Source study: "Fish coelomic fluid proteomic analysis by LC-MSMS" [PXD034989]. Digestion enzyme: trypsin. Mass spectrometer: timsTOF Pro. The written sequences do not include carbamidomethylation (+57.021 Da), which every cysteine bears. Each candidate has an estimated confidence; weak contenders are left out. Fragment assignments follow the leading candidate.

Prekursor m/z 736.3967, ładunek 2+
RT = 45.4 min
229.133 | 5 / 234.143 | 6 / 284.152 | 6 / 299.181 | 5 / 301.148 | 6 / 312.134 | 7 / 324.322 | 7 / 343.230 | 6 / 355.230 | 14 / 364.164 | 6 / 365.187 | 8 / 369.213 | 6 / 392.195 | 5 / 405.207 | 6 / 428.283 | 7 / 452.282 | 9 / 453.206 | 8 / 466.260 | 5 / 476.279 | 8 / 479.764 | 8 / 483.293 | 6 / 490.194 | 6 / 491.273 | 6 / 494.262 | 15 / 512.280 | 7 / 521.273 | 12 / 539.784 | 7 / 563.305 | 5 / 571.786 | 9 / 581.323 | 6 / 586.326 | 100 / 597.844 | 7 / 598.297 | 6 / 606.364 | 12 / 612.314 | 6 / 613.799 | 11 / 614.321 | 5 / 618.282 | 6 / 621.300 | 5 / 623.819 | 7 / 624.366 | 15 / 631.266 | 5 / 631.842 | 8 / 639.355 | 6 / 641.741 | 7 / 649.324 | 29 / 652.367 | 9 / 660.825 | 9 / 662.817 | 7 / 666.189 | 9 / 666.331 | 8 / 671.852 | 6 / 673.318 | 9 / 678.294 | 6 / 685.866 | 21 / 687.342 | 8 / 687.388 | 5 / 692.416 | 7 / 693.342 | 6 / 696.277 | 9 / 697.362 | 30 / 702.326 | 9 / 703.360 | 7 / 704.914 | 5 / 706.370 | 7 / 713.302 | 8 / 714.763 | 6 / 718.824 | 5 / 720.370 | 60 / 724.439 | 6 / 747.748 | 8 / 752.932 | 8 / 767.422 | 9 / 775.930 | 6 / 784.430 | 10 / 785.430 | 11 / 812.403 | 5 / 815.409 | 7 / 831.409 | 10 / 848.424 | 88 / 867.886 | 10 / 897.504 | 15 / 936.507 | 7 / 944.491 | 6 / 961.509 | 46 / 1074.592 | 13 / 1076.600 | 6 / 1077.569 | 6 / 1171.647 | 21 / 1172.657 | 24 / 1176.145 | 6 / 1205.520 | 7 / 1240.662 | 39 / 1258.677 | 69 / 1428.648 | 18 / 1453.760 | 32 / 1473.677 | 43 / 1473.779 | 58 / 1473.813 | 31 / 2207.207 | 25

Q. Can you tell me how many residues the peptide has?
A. Residue count: 13.

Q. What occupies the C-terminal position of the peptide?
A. That is lysine (K).

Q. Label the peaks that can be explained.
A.
521.273 → y4
649.324 → y5 +Q
720.370 → y6 +A
848.424 → y7 +Q
961.509 → y8 +I
1074.592 → y9 +L
1171.647 → y10 +P
586.326 → y10^2+
1258.677 → y11 +S
301.148 → b3 +VNS
624.366 → b6 +PLI
343.230 → y3-CH4SO
784.430 → y7-CH4SO
944.491 → y8-NH3
1240.662 → y11-H2O
494.262 → b5-NH3
606.364 → b6-H2O
355.230 → LIQ internal
452.282 → PLIQ internal
1172.657 → y10 iso1

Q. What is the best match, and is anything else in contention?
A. VNSPLIQAQNM[Oxidation]IK [confident, 99%]

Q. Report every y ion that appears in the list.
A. y4, y5, y6, y7, y8, y9, y10 and y11.

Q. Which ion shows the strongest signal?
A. Ion: y10^2+. m/z: 586.326. Corresponds to the last 10 residues (PLIQAQNMIK), charge 2+.

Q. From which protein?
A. Apolipoprotein B (apoba, A0A8C7U722, Oncorhynchus mykiss), residues 1466 to 1478; it is shared, with other genes numbering 3.

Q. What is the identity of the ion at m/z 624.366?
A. m/z 624.366 corresponds to b6, i.e. the first 6 residues (VNSPLI), charge 1+.